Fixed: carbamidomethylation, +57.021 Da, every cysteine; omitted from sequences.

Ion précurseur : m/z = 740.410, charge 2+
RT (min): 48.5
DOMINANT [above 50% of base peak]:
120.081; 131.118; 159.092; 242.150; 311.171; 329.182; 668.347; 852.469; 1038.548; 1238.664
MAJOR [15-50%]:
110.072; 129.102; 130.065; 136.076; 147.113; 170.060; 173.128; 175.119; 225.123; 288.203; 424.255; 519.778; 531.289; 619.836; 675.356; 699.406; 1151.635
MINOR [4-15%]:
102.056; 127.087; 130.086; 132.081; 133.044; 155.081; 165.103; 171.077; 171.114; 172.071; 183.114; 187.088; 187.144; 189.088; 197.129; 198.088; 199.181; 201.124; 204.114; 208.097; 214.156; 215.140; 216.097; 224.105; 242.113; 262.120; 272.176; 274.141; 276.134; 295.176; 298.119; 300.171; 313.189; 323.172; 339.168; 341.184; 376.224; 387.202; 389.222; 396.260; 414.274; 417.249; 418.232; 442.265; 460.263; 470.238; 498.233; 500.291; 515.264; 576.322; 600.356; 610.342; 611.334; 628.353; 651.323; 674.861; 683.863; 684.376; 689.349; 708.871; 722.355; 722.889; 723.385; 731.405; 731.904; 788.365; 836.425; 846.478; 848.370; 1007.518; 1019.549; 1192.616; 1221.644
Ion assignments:
y1 +R	175.119
y2 +I	288.203
y3 +E	417.249
y4 +N	531.289
y5 +H	668.347
y7 +LA	852.469
y8 +W	1038.548
y8(2+)	519.778
y9 +L	1151.635
y9(2+)	576.322
y10 +S	1238.664
y10(2+)	619.836
y11(2+) +Q	683.863
b2 +LQ	242.150
b3 +S	329.182
b4 +L	442.265
b10	1192.616
y5-17	651.323
y6-17	722.355
y10-17	1221.644
y11-18(2+)	674.861
y11-17(2+)	675.356
b2-17	225.123
b3-18	311.171
b4-18	424.255
a2	214.156
a4	414.274
prec-18(2+)	731.405
int. SL-28	173.128
int. SL-18	183.114
int. QS-18	198.088
int. SL	201.124
int. QS	216.097
int. LW-28	272.176
int. LW	300.171
int. SLW	387.202
int. SLWL	500.291
int. QSLW	515.264
imm(E)	102.056
imm(H)	110.072
imm(W)	159.092
prec-18(2+) iso1	731.904
Candidates: {"LQSLWLAHNEIR": "99%"}
Modifications: none | Matched intensity: 63% | Bonds covered: 10 of 11 | Species: Homo sapiens | Observed mass: 1478.805 Da

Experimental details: Sample species: Homo sapiens. Conditions of this sample: material: serum antibodies; clinical group: pemphigus; extract: desmoglein affinity-purified (bound) fraction; method: LC-MS/MS, Q Exactive Plus. Method used for fragmentation: HCD.